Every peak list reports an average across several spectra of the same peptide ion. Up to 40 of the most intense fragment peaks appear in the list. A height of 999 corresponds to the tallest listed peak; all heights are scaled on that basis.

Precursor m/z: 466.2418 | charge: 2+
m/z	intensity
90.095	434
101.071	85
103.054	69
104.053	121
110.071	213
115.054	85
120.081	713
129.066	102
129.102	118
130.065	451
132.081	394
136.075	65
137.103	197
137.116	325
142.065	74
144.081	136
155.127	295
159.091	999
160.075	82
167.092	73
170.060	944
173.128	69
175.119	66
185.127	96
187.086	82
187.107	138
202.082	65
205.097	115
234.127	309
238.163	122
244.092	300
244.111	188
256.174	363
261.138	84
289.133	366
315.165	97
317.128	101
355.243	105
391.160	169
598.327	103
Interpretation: WFGADVTK(+8.01) 99%
Modified residues: a heavy SILAC label on K8 | Intensity explained: 39% | Protein: L-cystine-binding protein TcyJ (tcyJ, P0AEM9)
Assigned peaks:
m/z 120.081: imm F
m/z 137.116: y_1-H2O
m/z 155.127: y_1
m/z 159.091: imm W
m/z 238.163: y_2-H2O
m/z 244.092: internal GAD
m/z 256.174: y_2
m/z 355.243: y_3
m/z 391.160: internal FGAD
m/z 598.327: y_6

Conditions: The sample is from Escherichia coli. Fragmentation | HCD.